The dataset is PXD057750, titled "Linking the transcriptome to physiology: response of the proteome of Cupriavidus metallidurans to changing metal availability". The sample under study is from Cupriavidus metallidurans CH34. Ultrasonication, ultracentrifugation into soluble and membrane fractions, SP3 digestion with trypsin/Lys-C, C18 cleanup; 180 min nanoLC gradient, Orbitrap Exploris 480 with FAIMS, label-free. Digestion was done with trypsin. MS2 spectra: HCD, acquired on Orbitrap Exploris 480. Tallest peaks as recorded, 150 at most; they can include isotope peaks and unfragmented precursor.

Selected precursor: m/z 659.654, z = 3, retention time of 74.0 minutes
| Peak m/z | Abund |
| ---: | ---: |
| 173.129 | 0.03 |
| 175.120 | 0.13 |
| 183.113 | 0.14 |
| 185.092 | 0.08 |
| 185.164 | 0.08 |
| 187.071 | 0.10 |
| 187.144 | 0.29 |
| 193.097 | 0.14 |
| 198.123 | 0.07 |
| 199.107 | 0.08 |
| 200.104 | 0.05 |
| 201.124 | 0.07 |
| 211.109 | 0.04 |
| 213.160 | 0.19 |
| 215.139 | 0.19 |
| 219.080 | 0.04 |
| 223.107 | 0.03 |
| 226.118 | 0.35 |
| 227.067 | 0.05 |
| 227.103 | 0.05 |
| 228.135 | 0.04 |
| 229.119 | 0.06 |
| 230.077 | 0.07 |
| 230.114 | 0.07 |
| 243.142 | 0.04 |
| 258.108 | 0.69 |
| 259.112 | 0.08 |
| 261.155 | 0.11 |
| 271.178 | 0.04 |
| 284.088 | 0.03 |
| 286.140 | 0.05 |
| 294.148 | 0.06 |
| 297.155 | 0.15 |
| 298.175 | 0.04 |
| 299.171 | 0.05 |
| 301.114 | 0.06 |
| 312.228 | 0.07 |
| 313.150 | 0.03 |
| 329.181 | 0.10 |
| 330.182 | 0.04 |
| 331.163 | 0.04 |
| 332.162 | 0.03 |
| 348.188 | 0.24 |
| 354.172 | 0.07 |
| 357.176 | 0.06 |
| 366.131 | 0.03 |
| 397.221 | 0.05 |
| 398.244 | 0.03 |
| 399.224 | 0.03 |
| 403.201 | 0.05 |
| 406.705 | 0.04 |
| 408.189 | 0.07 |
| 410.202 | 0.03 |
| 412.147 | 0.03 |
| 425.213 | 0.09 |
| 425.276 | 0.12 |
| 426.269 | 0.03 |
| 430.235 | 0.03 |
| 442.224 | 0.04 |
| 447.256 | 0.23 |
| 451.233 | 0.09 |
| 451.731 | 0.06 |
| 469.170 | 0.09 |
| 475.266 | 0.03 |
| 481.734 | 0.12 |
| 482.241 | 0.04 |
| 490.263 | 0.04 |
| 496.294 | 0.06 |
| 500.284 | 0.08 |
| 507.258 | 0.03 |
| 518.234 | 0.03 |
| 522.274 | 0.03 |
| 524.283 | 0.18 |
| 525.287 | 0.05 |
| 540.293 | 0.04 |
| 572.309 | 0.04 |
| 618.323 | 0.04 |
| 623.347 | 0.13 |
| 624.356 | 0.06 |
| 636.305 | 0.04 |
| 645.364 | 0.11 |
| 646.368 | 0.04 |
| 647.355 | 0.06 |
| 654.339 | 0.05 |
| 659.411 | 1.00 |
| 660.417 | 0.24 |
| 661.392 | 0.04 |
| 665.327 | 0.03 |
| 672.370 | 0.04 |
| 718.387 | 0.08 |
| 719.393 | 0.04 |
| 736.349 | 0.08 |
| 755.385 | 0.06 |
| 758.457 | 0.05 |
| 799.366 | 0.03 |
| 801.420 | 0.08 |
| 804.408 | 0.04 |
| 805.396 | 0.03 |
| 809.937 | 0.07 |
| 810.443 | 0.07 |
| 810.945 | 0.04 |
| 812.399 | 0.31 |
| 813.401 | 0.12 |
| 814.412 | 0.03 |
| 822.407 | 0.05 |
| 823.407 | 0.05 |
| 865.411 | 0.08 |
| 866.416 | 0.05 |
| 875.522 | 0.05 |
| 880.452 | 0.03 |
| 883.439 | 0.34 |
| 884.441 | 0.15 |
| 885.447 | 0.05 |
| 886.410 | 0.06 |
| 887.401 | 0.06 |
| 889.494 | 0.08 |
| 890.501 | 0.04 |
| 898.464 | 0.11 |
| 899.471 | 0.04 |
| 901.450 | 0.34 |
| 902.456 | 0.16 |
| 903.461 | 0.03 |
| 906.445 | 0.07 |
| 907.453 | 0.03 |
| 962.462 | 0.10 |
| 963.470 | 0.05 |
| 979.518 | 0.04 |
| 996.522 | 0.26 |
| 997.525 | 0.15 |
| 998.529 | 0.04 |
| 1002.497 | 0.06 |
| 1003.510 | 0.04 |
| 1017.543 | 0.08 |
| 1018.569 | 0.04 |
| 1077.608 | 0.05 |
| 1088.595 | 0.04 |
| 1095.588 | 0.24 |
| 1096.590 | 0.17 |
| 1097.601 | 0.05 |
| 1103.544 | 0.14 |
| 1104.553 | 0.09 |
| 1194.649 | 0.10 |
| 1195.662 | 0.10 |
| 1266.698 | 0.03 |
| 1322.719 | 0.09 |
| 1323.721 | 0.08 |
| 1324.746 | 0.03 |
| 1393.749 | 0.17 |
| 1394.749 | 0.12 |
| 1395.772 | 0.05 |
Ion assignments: 173.129 -> a2; 175.120 -> y1; 183.113 -> b2-H2O; 201.124 -> b2; 271.178 -> y2-NH3; 481.734 -> y8++; 500.284 -> y4-CH4SO; 665.327 -> y5; 672.370 -> y6-CH4SO; 865.411 -> y7; 866.416 -> y7 M+1; 898.464 -> y8-CH4SO; 899.471 -> y8-CH4SO M+1; 962.462 -> y8; 963.470 -> y8 M+1
Top hit: LSSIAEEEGVPEATEM[Oxidation]IR (confidence 60%)
Likely interfering peptide: AGEVPQAGAVVLAGTNDHLR (3+, m/z 659.02): 258.108 -> b3; 357.176 -> b4; 540.293 -> y4; 755.385 -> y6; 812.399 -> y7; 880.452 -> b10; 883.439 -> y8; 979.518 -> b11; 996.522 -> y9; 1095.588 -> y10; 1322.719 -> y13; 1393.749 -> y14